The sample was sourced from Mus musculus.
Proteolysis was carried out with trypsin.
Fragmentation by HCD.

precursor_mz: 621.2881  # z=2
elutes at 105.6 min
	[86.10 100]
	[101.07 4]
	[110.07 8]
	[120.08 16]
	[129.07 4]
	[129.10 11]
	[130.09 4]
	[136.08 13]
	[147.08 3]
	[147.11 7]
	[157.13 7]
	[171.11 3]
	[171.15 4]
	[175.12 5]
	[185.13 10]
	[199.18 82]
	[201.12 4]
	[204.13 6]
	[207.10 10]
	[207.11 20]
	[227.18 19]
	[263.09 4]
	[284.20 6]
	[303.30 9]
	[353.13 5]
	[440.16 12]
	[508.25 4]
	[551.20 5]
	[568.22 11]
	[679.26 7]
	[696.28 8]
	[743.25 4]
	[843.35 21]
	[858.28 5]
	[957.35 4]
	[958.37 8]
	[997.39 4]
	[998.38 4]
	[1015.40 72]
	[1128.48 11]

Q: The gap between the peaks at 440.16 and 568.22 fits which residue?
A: Spacing 128.06 -> glutamine (Q), residue mass 128.06.

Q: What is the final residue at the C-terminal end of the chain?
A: Lysine (K).

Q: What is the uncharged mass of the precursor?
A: Subtract 1.00728 from the m/z and multiply the result by 2: 1240.562 Da.

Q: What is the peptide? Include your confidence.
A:
1. LLGDFQQSC[+45.9877]GK: 99%

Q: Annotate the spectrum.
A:
- L/I immonium, 86.10
- Q immonium, 101.07
- F immonium, 120.08
- y1-H2O, 129.10
- y1-NH3, 130.09
- y1, 147.11
- LG internal, 171.11
- a2, 199.18
- y2, 204.13
- b2, 227.18
- b3, 284.20
- y3, 353.13
- y4, 440.16
- y5-NH3, 551.20
- y5, 568.22
- y6-NH3, 679.26
- y6, 696.28
- y7, 843.35
- y8, 958.37
- y9-H2O, 997.39
- y9-NH3, 998.38
- y9, 1015.40
- y10, 1128.48

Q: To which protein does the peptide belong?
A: Guanine nucleotide-binding protein-like 3 (Gnl3, Q8CI11), residues 238 to 248.